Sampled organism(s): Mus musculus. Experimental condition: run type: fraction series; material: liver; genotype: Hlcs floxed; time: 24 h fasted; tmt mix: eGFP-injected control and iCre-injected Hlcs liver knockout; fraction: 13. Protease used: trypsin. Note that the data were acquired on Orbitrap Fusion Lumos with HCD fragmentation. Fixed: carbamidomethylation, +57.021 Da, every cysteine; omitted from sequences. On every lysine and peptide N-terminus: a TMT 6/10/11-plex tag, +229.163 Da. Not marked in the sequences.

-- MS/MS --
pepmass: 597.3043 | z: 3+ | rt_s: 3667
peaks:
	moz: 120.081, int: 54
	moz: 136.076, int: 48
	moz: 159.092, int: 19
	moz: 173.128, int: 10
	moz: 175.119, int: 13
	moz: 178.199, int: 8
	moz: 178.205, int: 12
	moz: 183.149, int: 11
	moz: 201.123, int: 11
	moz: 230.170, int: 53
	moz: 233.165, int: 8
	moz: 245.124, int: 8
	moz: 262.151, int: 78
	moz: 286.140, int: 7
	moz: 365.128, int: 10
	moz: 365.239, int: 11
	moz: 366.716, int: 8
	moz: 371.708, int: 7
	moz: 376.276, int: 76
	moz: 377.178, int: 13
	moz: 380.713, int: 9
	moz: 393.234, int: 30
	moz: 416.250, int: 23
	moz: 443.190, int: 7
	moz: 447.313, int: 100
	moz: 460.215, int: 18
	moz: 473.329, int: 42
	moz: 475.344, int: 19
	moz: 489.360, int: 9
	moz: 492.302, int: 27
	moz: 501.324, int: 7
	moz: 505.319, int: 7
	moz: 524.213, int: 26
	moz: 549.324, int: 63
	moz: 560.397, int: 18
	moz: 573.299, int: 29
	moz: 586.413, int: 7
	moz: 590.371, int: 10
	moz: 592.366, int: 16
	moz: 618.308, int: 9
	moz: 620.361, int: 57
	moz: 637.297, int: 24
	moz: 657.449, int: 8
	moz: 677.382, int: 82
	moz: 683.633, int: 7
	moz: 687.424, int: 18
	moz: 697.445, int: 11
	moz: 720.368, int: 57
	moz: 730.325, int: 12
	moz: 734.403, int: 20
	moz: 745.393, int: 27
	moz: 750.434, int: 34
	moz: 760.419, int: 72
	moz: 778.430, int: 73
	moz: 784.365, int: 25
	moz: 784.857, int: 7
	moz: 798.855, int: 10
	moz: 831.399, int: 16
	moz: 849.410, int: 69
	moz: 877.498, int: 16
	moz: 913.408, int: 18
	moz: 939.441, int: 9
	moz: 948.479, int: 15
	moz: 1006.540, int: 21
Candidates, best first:
  YVGAGTVEFIM[Oxidation]DSR	99%
Modifications: oxidation on M11
Matched intensity: 65%
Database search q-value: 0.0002
Order not fixed by the main ion series: none
Fragment assignments:
m/z 120.081: imm(F)
m/z 136.076: imm(Y)
m/z 173.128: internal-TV-CO
m/z 175.119: y1
m/z 201.123: internal-TV
m/z 230.170: tag ion
m/z 245.124: y2-NH3
m/z 262.151: y2
m/z 365.239: a1
m/z 377.178: y3
m/z 393.234: b1
m/z 460.215: y4-CH4SO
m/z 492.302: b2
m/z 524.213: y4
m/z 549.324: b3
m/z 573.299: y5-CH4SO
m/z 592.366: a4
m/z 620.361: b4
m/z 637.297: y5
m/z 677.382: b5
m/z 720.368: y6-CH4SO
m/z 750.434: a6
m/z 760.419: b6-H2O
m/z 778.430: b6
m/z 784.365: y6
m/z 849.410: y7-CH4SO
m/z 877.498: b7
m/z 913.408: y7
m/z 948.479: y8-CH4SO
m/z 1006.540: b8